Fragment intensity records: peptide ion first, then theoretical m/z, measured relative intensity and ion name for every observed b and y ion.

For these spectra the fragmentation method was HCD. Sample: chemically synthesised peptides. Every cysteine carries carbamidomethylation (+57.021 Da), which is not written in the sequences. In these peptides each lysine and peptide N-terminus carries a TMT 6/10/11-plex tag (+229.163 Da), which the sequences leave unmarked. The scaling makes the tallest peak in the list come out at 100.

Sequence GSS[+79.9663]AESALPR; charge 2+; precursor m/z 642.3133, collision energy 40
175.119 73 y1
272.172 100 y2
287.192 36 b1
374.224 24 b2
385.256 16 y3
456.293 16 y4
541.222 2 b3
543.325 74 y5
612.259 4 b4
672.367 12 y6
741.302 8 b5
743.405 33 y7

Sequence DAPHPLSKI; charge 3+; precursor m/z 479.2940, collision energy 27
325.677 37 b4++
345.197 5 b1
374.203 6 b5++
393.768 100 y5++
416.234 16 b2
430.745 14 b6++
462.297 2 y6++
474.261 3 b7++
489.360 6 y2
513.287 16 b3
546.342 4 y8++
576.392 43 y3
650.346 69 b4
689.476 15 y4
786.529 33 y5

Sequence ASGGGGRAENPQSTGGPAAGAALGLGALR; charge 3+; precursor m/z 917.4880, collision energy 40
175.119 100 y1
288.203 9 y2
301.207 45 b1
359.240 5 y3
386.717 26 b7++
388.239 20 b2
416.262 21 y4
422.235 3 b8++
445.261 11 b3
486.757 37 b9++
502.282 14 b4
529.346 10 y5
543.778 54 b10++
559.304 15 b5
569.341 16 y13++
586.367 35 y6
592.305 14 b11++
616.325 17 b6
656.334 43 b12++
699.451 23 y7
699.850 24 b13++
750.374 18 b14++
770.488 30 y8
772.426 7 b7
778.884 35 b15++
807.395 79 b16++
832.958 7 y19++
841.525 20 y9
843.463 4 b8
855.922 14 b17++
891.440 44 b18++
898.547 84 y10
926.959 27 b19++
955.469 99 b20++
969.584 61 y11
972.506 20 b9
990.988 48 b21++
1026.506 43 b22++
1040.621 29 y12
1083.048 10 b23++
1086.549 26 b10
1096.580 3 y24++
1111.559 17 b24++
1137.674 59 y13
1153.602 7 y26++
1182.112 15 y27++
1183.602 6 b11
1194.695 40 y14
1196.612 7 b26++
1225.628 31 y28++
1251.717 80 y15
1288.673 23 b28++
1311.660 8 b12
1352.765 40 y16
1398.692 4 b13
1439.797 46 y17
1556.761 4 b15
1567.855 7 y18
1613.783 6 b16
1664.908 33 y19
1778.951 11 y20
1907.993 2 y21

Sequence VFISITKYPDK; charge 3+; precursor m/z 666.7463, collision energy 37
329.239 56 b1
376.276 100 y1
476.307 33 b2
588.355 78 y3
589.391 33 b3
605.366 11 y6++
624.410 44 b7++
676.423 22 b4
705.424 33 y8++
705.942 44 b8++
751.419 33 y4
761.966 11 y9++
789.507 11 b5
811.982 33 b10++
835.500 44 y10++

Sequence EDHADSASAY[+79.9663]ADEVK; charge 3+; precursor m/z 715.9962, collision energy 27
306.153 4 b3++
341.672 5 b4++
376.276 72 y1
399.185 20 b5++
442.701 17 b6++
474.240 5 b2
475.344 39 y2
478.220 36 b7++
521.736 44 b8++
552.762 9 y7++
557.254 21 b9++
596.278 14 y8++
604.387 29 y3
611.299 5 b3
631.797 4 y9++
675.313 4 y10++
678.769 100 b10++
682.336 7 b4
714.288 45 b11++
719.414 58 y4
771.801 38 b12++
790.451 47 y5
797.363 9 b5
836.322 45 b13++
884.395 7 b6
885.857 12 b14++
955.432 21 b7
1033.480 30 y6
1104.518 18 y7
1191.550 15 y8

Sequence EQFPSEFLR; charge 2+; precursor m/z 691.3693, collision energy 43
175.119 100 y1
288.203 20 y2
359.213 42 b1
435.271 17 y3
487.271 63 b2
634.340 53 b3
731.393 14 b4
748.399 21 y6
818.425 15 b5
895.467 6 y7
947.467 25 b6
1023.526 10 y8
1094.536 5 b7

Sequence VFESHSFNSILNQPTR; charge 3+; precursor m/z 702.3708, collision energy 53
175.119 32 y1
276.167 4 y2
329.239 100 b1
373.219 15 y3
415.224 8 b5++
458.740 6 b6++
476.307 57 b2
501.278 2 y4
605.350 84 b3
615.321 5 y5
692.382 48 b4
728.405 5 y6
841.489 1 y7
928.521 2 y8
1042.564 1 y9

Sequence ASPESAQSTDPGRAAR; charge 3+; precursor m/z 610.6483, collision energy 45
175.119 19 y1
237.151 1 y4++
246.156 2 y2
265.662 2 y5++
301.207 14 b1
314.188 100 y6++
317.193 9 y3
388.239 28 b2
485.292 1 b3
530.316 1 y5
614.335 20 b4
627.369 20 y6
701.367 15 b5
772.404 7 b6
900.462 3 b7
1203.569 3 b10

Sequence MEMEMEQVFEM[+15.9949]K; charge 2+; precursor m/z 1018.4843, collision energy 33
361.211 47 b1
376.276 96 y1
490.253 86 b2
523.311 28 y2
621.294 35 b3
652.354 16 y3
750.336 100 b4
799.422 32 y4
881.377 49 b5
898.491 18 y5
1026.549 14 y6
1138.478 79 b7
1237.546 59 b8
1286.632 12 y8
1384.615 25 b9
1513.657 21 b10

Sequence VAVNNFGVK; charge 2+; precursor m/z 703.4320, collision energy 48
329.239 100 b1
376.276 37 y1
400.276 75 b2
475.344 6 y2
499.344 16 b3
532.366 13 y3
613.387 11 b4
679.434 4 y4
727.430 7 b5
793.477 2 y5
874.498 2 b6
907.520 1 y6
931.520 2 b7